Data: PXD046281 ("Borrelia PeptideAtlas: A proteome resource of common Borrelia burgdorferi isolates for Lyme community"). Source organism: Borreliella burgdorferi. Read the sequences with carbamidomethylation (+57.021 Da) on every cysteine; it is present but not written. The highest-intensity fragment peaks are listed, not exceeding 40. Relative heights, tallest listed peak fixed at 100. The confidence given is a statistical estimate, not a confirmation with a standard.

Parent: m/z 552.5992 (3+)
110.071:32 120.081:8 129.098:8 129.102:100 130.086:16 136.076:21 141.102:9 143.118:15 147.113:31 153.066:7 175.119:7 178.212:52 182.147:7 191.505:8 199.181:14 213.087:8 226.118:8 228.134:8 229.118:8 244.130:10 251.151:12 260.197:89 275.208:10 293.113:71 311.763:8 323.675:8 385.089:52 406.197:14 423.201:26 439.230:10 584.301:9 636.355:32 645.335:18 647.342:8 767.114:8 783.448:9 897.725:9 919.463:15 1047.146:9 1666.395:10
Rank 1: no reliable match